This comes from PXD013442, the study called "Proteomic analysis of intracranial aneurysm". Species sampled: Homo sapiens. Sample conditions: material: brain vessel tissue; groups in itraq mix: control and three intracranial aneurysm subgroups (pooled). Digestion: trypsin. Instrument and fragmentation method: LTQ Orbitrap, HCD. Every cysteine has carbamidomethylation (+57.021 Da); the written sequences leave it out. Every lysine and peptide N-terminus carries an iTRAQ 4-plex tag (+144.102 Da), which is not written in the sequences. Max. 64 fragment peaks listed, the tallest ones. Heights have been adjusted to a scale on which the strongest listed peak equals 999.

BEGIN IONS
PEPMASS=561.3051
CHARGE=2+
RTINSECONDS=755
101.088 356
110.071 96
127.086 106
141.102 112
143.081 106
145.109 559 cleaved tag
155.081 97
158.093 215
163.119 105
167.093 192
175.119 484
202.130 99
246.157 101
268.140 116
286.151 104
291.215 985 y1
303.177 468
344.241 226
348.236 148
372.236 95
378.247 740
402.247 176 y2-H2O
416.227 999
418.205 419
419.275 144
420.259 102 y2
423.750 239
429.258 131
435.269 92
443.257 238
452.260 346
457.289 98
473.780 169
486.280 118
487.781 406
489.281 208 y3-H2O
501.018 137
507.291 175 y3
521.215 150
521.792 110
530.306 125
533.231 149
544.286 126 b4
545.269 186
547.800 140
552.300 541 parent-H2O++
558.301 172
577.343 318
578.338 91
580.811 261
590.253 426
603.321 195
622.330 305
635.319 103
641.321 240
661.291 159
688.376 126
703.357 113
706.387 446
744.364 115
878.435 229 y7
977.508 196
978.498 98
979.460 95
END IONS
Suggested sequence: VDNAASEK 99%
Modifications: only the fixed ones
Precursor mass error: -1.0 ppm
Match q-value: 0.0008
Neutral mass: 1120.596 Da
Residues the ladder does not order: D2-A4